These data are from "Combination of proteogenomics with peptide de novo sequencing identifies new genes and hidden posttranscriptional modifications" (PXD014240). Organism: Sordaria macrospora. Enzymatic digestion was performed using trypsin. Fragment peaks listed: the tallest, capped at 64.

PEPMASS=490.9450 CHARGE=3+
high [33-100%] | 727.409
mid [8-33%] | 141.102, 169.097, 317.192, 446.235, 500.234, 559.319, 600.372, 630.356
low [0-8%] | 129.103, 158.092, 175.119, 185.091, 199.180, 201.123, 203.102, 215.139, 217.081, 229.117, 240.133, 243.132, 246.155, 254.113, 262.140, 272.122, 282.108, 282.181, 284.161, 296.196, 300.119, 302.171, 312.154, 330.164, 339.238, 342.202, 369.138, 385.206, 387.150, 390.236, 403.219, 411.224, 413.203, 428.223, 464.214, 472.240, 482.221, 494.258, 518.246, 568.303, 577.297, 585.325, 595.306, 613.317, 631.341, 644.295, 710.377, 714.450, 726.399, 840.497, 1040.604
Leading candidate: IDTTSLLPAIEAAR
Confidence in the match: 99%
Modifications: none
Molecular formula: C64H111N17O22
Cleavages seen: 12 of 13
Source protein: Xaa-Pro aminopeptidase (SMACR_02260, A0A8S8ZKV1)
Protein positions: 222-235
Species: Sordaria macrospora
Precursor neutral mass: 1469.813 Da
Assigned peaks: 141.102 (internal PA-CO), 158.092 (y1-NH3), 169.097 (internal PA), 175.119 (y1), 185.091 (internal TT-H2O), 201.123 (a2), 203.102 (internal TT), 215.139 (internal IE-CO), 217.081 (internal DT), 229.117 (b2), 243.132 (internal IE), 246.155 (y2), 254.113 (internal EAA-H2O), 272.122 (internal EAA), 282.181 (internal LPA), 302.171 (a3), 312.154 (b3-H2O), 317.192 (y3), 330.164 (b3), 385.206 (internal AIEA), 403.219 (internal TTSL), 411.224 (internal PAIE), 413.203 (b4-H2O), 428.223 (y4-H2O), 446.235 (y4), 500.234 (b5-H2O), 518.246 (b5), 559.319 (y5), 613.317 (b6-H2O), 630.356 (y6), 710.377 (y7-NH3), 726.399 (b7-H2O), 727.409 (y7), 840.497 (y8), 1040.604 (y10)